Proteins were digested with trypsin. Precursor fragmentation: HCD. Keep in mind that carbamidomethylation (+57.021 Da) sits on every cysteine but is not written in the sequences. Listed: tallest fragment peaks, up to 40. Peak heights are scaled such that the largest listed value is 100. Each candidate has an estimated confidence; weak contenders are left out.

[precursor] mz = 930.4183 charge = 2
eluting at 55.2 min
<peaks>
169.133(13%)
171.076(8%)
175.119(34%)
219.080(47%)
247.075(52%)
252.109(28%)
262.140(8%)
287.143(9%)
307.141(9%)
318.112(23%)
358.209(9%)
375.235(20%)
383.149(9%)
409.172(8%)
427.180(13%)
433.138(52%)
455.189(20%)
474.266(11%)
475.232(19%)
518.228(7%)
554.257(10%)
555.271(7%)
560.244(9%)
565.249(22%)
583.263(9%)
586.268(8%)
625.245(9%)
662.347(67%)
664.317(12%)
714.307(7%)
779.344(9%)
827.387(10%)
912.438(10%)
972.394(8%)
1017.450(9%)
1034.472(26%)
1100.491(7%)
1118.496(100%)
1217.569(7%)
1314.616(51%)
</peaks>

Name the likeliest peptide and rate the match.
#1 DMADLPVPNQDVTSDDK - 0.99

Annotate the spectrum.
1118.496 → y10
247.075 → b2
433.138 → b4
1314.616 → y12
219.080 → a2
318.112 → b3
565.249 → y5
455.189 → internal PNQD
664.317 → y6
554.257 → internal PNQDV
779.344 → y7
262.140 → y2
1100.491 → y10-H2O
1217.569 → y11

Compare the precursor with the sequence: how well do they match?
Compared with the calculated m/z (930.4200), the error amounts to -1.8 ppm.